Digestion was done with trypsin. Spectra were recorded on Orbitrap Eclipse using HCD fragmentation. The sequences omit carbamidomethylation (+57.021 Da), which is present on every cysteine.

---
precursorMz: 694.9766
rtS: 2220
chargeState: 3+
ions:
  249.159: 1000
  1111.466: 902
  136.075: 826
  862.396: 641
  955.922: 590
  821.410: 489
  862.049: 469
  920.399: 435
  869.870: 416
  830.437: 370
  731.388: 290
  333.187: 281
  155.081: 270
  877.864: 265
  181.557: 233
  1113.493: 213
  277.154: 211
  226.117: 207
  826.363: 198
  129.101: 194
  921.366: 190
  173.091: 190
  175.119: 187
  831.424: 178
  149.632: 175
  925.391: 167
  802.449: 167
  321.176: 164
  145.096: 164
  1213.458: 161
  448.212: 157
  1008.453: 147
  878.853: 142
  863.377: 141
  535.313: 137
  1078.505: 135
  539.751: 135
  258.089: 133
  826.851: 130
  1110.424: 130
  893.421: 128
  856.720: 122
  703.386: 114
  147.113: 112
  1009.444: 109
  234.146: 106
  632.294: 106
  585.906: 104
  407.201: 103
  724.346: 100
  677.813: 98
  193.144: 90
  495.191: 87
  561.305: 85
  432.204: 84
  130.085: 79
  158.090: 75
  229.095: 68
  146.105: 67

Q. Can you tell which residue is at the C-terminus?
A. R, arginine.

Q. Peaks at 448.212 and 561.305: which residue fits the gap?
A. The interval measures 113.093 and matches leucine or isoleucine (L/I), residue mass 113.084.

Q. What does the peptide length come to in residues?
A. The peptide has 18 residues.

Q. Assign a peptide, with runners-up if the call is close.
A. ATATSCRPCPCPYIDASR
Probability correct: 99%

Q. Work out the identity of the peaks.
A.
m/z 175.12: y1 +R
m/z 333.19: y3 +AS
m/z 448.21: y4 +D
m/z 561.31: y5 +I
m/z 821.41: y7 +PY
m/z 1078.51: y9 +PC
m/z 539.75: y9²⁺
m/z 826.36: y13²⁺
m/z 869.87: y14²⁺ +S
m/z 920.40: y15²⁺ +T
m/z 955.92: y16²⁺ +A
m/z 173.09: b2 +AT
m/z 432.20: b5 +ATS
m/z 158.09: y1-NH3
m/z 155.08: b2-H2O
m/z 226.12: b3-H2O
m/z 145.10: a2
m/z 136.08: Imm-Y

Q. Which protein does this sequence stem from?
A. Basement membrane-specific heparan sulfate proteoglycan core protein (HSPG2, P98160), residues 806 to 823.

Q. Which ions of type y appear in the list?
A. y1, y3, y4, y5, y7, y9, y13, y14, y15 and y16.